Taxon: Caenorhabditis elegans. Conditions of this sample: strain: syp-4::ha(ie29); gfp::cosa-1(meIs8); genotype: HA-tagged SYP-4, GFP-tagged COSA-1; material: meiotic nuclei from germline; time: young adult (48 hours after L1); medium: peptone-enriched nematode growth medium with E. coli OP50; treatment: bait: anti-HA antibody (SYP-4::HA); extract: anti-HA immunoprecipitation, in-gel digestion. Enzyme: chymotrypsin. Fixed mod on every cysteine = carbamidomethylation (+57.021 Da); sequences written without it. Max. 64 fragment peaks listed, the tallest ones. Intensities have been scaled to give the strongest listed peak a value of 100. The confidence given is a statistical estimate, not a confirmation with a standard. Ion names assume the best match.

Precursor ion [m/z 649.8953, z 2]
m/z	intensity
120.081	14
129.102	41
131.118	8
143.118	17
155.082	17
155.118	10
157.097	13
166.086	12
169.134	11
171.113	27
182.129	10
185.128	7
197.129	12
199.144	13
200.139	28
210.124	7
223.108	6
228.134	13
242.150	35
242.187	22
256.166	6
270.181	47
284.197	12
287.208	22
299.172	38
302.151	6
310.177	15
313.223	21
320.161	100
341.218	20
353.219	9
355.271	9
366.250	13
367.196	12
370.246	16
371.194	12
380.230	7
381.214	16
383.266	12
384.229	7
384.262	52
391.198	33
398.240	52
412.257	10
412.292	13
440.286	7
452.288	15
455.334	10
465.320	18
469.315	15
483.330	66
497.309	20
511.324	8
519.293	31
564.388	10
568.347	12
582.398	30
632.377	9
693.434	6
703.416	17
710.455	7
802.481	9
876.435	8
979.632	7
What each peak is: 166.086 -> y1 | 223.108 -> y2 | 320.161 -> y3 | 391.198 -> y4 | 519.293 -> y5 | 632.377 -> y6 | 703.416 -> y7 | 802.481 -> y8 | 157.097 -> b2 | 270.181 -> b3 | 398.240 -> b4 | 497.309 -> b5 | 979.632 -> b10 | 302.151 -> y3-H2O | 380.230 -> b4-H2O | 381.214 -> b4-NH3 | 129.102 -> a2 | 242.187 -> a3 | 370.246 -> a4 | 469.315 -> a5 | 284.197 -> int. VAI | 299.172 -> int. GLQ | 313.223 -> int. AIK | 341.218 -> int. LQV | 383.266 -> int. VVAI | 384.262 -> int. AIKA | 412.292 -> int. VAIK | 440.286 -> int. LQVV | 120.081 -> immonium F
Putative peptide: VGLQVVAIKAPGF
Posterior probability: 99%
Alternatives: nothing close
Modifications: none
Formula: C62H103N15O15
Theoretical neutral mass: 1297.7758 Da
Mass error: +0.2 ppm
Matched intensity: 56%
Order taken from the database: V1-G2